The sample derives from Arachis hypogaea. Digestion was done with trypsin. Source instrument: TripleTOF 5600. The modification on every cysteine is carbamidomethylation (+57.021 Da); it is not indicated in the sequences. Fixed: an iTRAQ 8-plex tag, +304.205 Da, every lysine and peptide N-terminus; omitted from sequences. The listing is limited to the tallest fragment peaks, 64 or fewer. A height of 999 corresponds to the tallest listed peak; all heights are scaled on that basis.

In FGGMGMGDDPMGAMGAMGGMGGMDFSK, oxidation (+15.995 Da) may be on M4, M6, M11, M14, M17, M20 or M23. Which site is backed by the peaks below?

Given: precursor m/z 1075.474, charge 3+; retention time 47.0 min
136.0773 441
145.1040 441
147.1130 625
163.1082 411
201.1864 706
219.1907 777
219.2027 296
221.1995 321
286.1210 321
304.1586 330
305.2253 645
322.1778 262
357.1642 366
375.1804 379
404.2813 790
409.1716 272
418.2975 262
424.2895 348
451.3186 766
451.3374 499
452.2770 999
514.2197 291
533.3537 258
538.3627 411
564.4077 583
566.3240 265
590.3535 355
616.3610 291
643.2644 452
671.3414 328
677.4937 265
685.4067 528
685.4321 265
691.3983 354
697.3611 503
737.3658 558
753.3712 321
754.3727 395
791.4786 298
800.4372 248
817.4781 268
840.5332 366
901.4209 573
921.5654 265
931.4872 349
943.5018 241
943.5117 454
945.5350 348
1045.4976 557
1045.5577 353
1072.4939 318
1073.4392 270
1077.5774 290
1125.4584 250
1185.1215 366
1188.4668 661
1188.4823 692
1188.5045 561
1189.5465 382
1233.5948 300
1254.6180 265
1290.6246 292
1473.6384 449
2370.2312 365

There is a fit between b4 at 697.3611 and b5 at 754.3727 and M6, and none between b4 at 697.3611 and b5 at 754.3727 and M4. Ion(s) b6 at 901.4209 and b9 at 1188.5045: match for M6, no match for M11. The fragment evidence, b6 at 901.4209, b9 at 1188.5045 and b12 at 1473.6384, agrees with M6 but not with M14. It sits on M6: FGGMGM(ox)GDDPMGAMGAMGGMGGMDFSK.

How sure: 98%
Matched peaks: 451.3186: y1, 685.4067: y3, 800.4372: y4, 931.4872: y5, 1233.5948: y9, 1290.6246: y10, 452.2770: b1, 566.3240: b3, 697.3611: b4, 754.3727: b5, 901.4209: b6, 1188.5045: b9, 1473.6384: b12, 1125.4584: y20-NH3(2+), 424.2895: a1, 286.1210: internal-PMG